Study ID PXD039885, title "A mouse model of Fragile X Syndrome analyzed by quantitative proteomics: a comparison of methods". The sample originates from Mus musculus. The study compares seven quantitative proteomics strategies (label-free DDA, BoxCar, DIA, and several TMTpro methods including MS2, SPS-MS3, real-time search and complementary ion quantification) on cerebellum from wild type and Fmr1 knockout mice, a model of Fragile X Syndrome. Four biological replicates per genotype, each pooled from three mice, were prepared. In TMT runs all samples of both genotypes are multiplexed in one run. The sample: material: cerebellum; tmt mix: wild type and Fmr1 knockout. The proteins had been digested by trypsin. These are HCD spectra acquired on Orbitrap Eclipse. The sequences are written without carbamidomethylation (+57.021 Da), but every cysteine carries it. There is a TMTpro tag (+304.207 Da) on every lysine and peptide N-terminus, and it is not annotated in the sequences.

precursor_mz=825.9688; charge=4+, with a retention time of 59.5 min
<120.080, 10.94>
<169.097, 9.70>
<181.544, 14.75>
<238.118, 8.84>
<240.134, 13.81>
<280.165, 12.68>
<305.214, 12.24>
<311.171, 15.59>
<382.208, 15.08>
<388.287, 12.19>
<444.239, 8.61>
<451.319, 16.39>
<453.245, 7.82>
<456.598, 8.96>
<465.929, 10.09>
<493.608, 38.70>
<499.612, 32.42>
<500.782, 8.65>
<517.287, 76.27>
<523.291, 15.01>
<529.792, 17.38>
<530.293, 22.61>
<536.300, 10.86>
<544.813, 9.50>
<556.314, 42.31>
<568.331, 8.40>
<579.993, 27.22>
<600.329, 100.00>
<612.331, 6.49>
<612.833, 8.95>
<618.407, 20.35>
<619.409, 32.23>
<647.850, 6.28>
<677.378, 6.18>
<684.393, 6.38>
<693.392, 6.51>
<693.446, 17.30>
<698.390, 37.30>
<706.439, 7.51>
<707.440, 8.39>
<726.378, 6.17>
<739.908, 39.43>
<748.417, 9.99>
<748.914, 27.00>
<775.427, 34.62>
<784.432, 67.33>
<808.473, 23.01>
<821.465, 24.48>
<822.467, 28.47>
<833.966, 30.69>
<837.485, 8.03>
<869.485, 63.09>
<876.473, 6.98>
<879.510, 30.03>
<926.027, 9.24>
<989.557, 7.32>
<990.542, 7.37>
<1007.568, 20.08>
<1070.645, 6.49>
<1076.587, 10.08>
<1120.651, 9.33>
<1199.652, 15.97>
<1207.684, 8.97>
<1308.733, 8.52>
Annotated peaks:
y3 693.45
y4 808.47
y5 879.51
y6 1007.57
y7 1120.65
y8 1207.68
y9 1308.73
b3 693.39
b5^2+ 444.24
b6^2+ 500.78
b7^2+ 536.30
b8 1199.65
b8^2+ 600.33
b10^2+ 698.39
b11^2+ 748.91
b12^2+ 784.43
b13^2+ 833.97
b14^2+ 869.49
b15^2+ 926.03
y6-H2O 989.56
y6-NH3 990.54
b11-H2O^2+ 739.91
b12-H2O^2+ 775.43
precursor-H2O^4+ 821.47
int. DKE 677.38
int. ADKE 748.42
intact tag 305.21
Rank 1: M[Oxidation]QLHGIAQPVTAVALAATSLQADKEI 99%
Elemental formula: C133[13C]14H248N34[15N]4O44S; Monoisotopic mass: 3299.8408 Da; Precursor error: +1.6 ppm; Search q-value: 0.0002; Species: Mus musculus; Measured neutral mass: 3299.846 Da; Order not shown by the fragments: M1-L3, H4-G5, P9-V10, K24-I26